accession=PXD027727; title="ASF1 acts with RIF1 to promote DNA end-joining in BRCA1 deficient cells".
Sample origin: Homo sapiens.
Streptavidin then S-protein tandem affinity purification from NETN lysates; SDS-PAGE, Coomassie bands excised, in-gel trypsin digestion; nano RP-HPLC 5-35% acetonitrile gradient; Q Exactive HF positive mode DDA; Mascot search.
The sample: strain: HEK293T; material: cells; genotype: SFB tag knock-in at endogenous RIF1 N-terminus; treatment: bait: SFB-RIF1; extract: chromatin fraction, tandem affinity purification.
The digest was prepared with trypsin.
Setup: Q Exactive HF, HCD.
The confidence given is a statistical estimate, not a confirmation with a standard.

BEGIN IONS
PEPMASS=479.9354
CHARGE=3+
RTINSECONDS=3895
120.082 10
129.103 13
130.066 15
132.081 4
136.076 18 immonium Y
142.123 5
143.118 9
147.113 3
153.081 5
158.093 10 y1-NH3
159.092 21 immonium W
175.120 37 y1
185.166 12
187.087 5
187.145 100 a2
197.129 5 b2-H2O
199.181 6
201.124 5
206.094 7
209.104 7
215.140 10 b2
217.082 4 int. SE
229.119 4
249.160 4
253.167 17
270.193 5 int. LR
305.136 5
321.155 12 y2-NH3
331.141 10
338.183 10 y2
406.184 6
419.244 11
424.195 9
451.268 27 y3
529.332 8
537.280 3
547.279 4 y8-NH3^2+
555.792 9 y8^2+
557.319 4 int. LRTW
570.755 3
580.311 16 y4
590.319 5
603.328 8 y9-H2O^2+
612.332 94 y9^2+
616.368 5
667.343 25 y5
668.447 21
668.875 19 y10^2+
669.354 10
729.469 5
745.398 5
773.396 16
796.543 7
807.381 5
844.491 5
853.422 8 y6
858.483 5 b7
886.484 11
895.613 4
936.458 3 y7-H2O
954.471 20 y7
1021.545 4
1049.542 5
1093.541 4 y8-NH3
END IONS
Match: TLLRTWSELYR
Chance of being right: 99%
Modified residues: none; Monoisotopic mass: 1436.7776 Da; Precursor mass error: +4.7 ppm; Cleavages seen: 10 of 10; Source protein: Telomere-associated protein RIF1 (RIF1, Q5UIP0); Species: Homo sapiens; Measured neutral mass: 1436.784 Da; Stretches of unproven order: none